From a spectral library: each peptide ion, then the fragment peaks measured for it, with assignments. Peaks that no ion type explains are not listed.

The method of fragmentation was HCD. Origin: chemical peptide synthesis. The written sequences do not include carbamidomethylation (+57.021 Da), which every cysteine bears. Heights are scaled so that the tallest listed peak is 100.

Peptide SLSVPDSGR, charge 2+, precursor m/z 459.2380
'717.3526','43' (y7)
'699.3392','1' (y7-H2O)
'630.3205','7' (y6)
'531.2522','75' (y5)
'514.2260','13' (y5-NH3)
'513.2416','2' (y5-H2O)
'434.1992','9' (y4)
'417.1736','3' (y4-NH3)
'369.2147','2' (b4-H2O)
'357.1405','2' (internal PDSG)
'319.1723','73' (y3)
'302.1453','5' (y3-NH3)
'301.1620','2' (y3-H2O)
'300.1190','4' (internal PDS)
'288.1554','14' (b3)
'270.1448','49' (b3-H2O)
'266.1296','12' (y5++)
'232.1407','2' (y2)
'215.1148','2' (y2-NH3)
'213.0870','5' (internal PD)
'203.0658','1' (internal DS)
'201.1234','32' (b2)
'187.1077','2' (internal SV)
'185.0919','2' (internal PD-CO)
'183.1130','2' (b2-H2O)
'175.1190','10' (y1)
'173.1285','100' (a2)
'159.1129','10' (internal SV-CO)
'158.0926','4' (y1-NH3)
'112.0871','2' (Imm-R-NH3)
ID confidence: 0.99

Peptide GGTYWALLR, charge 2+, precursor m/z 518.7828
'821.4668','20' (y6)
'731.3534','2' (b7-H2O)
'658.4034','100' (y5)
'641.3796','1' (y5-NH3)
'636.2737','1' (b6)
'618.2634','3' (b6-H2O)
'565.2420','4' (b5)
'547.2297','6' (b5-H2O)
'537.2458','4' (a5)
'509.7773','22' (precursor-H2O++)
'481.2667','5' (y8-H2O++)
'472.3240','63' (y4)
'461.7597','1' (y7++)
'452.7556','25' (y7-H2O++)
'411.2371','9' (y6++)
'401.2870','17' (y3)
'379.1615','4' (b4)
'361.1508','13' (b4-H2O)
'351.1663','9' (a4)
'350.1484','4' (internal YW)
'329.7053','3' (y5++)
'322.1548','3' (internal YW-CO)
'321.1922','1' (y5-NH3++)
'288.2029','11' (y2)
'265.1179','4' (internal TY)
'247.1074','5' (internal TY-H2O)
'237.1233','8' (internal TY-CO)
'216.0979','13' (b3)
'198.0873','5' (b3-H2O)
'188.1034','3' (a3)
'175.1198','9' (y1)
'159.0916','3' (Imm-W)
'136.0759','19' (Imm-Y)
ID confidence: 0.99

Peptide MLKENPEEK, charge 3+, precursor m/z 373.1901
'873.4312','6' (y7)
'745.3365','14' (y6)
'727.3202','5' (y6-H2O)
'616.2974','6' (y5)
'502.2519','31' (y4)
'484.2473','5' (y4-H2O)
'437.2200','6' (y7++)
'405.1962','7' (y3)
'387.1875','17' (y3-H2O)
'371.2281','5' (internal LKE)
'356.1464','15' (internal PEE)
'276.1542','14' (y2)
'258.1445','23' (y2-H2O)
'251.6282','15' (y4++)
'217.1369','16' (a2)
'147.1127','27' (y1)
'130.0863','19' (y1-NH3)
'129.1023','100' (y1-H2O)
'104.0529','32' (Imm-M)
'102.0548','8' (Imm-E)
ID confidence: 0.99

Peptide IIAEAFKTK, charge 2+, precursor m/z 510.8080
'907.5258','10' (y8)
'874.4998','1' (b8)
'794.4402','100' (y7)
'776.4286','4' (y7-H2O)
'723.4042','12' (y6)
'594.3610','9' (y5)
'523.3253','4' (y4)
'501.8074','2' (precursor-H2O++)
'454.2661','12' (y8++)
'427.2554','2' (b4)
'419.1922','2' (internal AEAF)
'397.7237','9' (y7++)
'376.2550','2' (y3)
'314.1709','1' (internal IAE)
'298.2120','5' (b3)
'272.1235','2' (internal AEA)
'248.1601','2' (y2)
'227.1753','32' (b2)
'201.0858','1' (internal AE)
'199.1804','66' (a2)
'185.1282','1' (internal IA)
'147.1129','2' (y1)
'129.1023','3' (y1-H2O)
ID confidence: 0.99

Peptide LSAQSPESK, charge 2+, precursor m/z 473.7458
'833.4006','43' (y8)
'816.3798','6' (y8-NH3)
'815.3878','9' (y8-H2O)
'746.3678','31' (y7)
'728.3547','3' (y7-H2O)
'675.3312','10' (y6)
'658.3058','26' (y6-NH3)
'657.3199','9' (y6-H2O)
'547.2721','69' (y5)
'529.2605','12' (y5-H2O)
'460.2399','100' (y4)
'442.2310','16' (y4-H2O)
'401.1636','7' (internal SPES)
'374.1668','6' (internal SAQS)
'363.1875','8' (y3)
'345.1763','9' (y3-H2O)
'329.1646','5' (y6-H2O++)
'314.1344','27' (internal SPE)
'296.1239','11' (internal SPE-H2O)
'287.1347','11' (internal SAQ)
'269.1243','2' (internal SAQ-H2O)
'254.1495','11' (b3-H2O)
'234.1448','47' (y2)
'230.6237','2' (y4++)
'227.1023','14' (internal PE)
'216.1346','9' (y2-H2O)
'216.0981','5' (internal QS)
'201.1232','27' (b2)
'200.1028','12' (internal AQ)
'199.1083','4' (internal PE-CO)
'198.0876','3' (internal QS-H2O)
'185.0922','6' (internal SP)
'183.1128','28' (b2-H2O)
'173.1285','43' (a2)
'159.0762','9' (internal SA)
'157.0974','6' (internal SP-CO)
'147.1129','6' (y1)
'131.0816','11' (internal SA-CO)
'130.0862','3' (y1-NH3)
'129.1023','11' (y1-H2O)
'101.0710','8' (Imm-Q)
ID confidence: 0.99

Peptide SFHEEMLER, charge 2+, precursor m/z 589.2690
'943.4269','27' (y7)
'806.3715','100' (y6)
'788.3604','12' (y6-H2O)
'761.2926','3' (b6)
'677.3285','52' (y5)
'659.3234','5' (y5-H2O)
'630.2509','5' (b5)
'548.2851','25' (y4)
'527.1912','4' (internal HEEM)
'501.2092','5' (b4)
'472.2191','54' (y7++)
'463.2136','3' (y7-H2O++)
'417.2456','6' (y3)
'414.1787','5' (internal FHE)
'400.2185','6' (y3-NH3)
'396.1523','4' (internal HEE)
'390.1317','5' (internal EEM)
'378.1408','7' (internal HEE-H2O)
'372.1673','16' (b3)
'354.1558','26' (b3-H2O)
'304.1598','4' (y2)
'287.1350','8' (y2-NH3)
'285.1348','7' (internal FH)
'267.1081','18' (internal HE)
'259.0920','6' (internal EE)
'249.0971','8' (internal HE-H2O)
'243.1359','5' (internal LE)
'239.1135','11' (internal HE-CO)
'215.1383','4' (internal LE-CO)
'207.1128','45' (a2)
'175.1189','40' (y1)
'158.0919','6' (y1-NH3)
'120.0808','10' (Imm-F)
'110.0714','85' (Imm-H)
ID confidence: 0.99